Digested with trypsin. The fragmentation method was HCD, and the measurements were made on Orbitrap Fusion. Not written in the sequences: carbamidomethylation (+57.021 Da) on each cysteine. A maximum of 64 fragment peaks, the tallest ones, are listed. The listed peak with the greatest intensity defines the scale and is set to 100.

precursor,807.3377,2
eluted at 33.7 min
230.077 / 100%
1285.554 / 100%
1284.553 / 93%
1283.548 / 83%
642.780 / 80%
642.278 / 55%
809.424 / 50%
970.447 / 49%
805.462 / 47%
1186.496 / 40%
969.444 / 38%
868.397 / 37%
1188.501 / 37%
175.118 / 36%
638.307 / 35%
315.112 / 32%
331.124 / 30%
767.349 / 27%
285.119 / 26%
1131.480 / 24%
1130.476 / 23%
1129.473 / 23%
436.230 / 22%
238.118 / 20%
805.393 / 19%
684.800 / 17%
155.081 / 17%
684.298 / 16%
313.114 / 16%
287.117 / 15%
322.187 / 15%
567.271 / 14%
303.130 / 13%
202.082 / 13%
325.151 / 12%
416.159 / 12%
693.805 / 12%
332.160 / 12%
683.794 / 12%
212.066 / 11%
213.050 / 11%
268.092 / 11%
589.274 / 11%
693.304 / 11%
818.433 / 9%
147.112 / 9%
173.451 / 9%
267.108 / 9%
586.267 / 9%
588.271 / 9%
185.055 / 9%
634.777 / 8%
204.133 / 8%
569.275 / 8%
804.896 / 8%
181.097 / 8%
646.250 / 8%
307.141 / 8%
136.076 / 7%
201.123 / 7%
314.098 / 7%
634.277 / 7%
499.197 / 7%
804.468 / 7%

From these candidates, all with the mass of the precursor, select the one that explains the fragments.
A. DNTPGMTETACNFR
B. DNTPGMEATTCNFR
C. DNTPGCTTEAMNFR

C (DNTPGCTTEAMNFR). Count the b and y ions that match: 9 for A, 9 for B and 14 for C.

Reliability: confident, 99%
Peak labels: 155.081 int. PG, 175.118 y1, 202.082 a2, 212.066 b2-H2O, 213.050 b2-NH3, 230.077 b2, 303.130 a3, 313.114 b3-H2O, 314.098 b3-NH3, 315.112 int. PGC, 322.187 y2, 331.124 b3, 416.159 int. TPGC, 436.230 y3, 567.271 y4, 638.307 y5, 642.278 y11++, 642.780 y11++ iso1, 646.250 int. PGCTTE, 683.794 y12-H2O++, 684.298 y12-H2O++ iso1, 684.800 y12-H2O++ iso2, 767.349 y6, 868.397 y7, 969.444 y8, 1129.473 y9, 1130.476 y9 iso1, 1131.480 y9 iso2, 1186.496 y10, 1283.548 y11, 1284.553 y11 iso1, 1285.554 y11 iso2